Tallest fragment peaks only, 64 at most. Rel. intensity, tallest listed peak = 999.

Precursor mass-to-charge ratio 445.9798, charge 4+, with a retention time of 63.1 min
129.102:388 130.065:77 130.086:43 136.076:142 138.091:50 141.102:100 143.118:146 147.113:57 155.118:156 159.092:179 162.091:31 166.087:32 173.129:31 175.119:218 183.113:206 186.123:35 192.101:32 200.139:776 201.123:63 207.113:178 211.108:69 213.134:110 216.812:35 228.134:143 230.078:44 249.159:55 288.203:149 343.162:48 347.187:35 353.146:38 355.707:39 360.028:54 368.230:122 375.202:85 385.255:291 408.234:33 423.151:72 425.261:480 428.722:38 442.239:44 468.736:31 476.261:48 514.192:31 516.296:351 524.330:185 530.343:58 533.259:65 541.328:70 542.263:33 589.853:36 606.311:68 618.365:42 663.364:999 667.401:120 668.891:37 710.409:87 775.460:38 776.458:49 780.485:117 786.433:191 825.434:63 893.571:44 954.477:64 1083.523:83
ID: NLNDLKEEDWVHIR 99%
Chemical formula: C78H121N23O25
Monoisotopic mass: 1779.8904 Da
Mass error: -0.2 ppm
Explained intensity: 38%
Protein's organism: Streptococcus mutans
Neutral mass: 1779.890 Da
Stretches of unproven order: N1-L2, N3-D4
Fragment matches: imm. W 159.09 | y1 175.12 | a2 200.14 | b2-NH3 211.11 | y3^2+ 213.13 | b2 228.13 | y2 288.20 | int LND 343.16 | y5^2+ 355.71 | y3-NH3 408.23 | y3 425.26 | y10^3+ 442.24 | y7-H2O^2+ 468.74 | y4 524.33 | y8-H2O^2+ 533.26 | y8^2+ 542.26 | y9^2+ 606.31 | y5 710.41 | y6 825.43 | y7 954.48 | y8 1083.52
Probable co-eluting peptide: GLIYTGPSTILHNLRK, 4+, precursor 446.51. Ions: y1 147.11 | y4 530.34 | y5 667.40 | y6 780.49 | y7 893.57

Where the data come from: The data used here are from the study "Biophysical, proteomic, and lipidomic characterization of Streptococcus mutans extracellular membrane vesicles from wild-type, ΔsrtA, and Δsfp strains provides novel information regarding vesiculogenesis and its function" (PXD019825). The sample was sourced from Streptococcus mutans serotype C. Conditions of this sample: material: cytoplasmic membrane; medium: Terleckyj defined medium; genotype: srtA deletion. Proteolysis: trypsin. What were the spectra measured on? Q Exactive HF.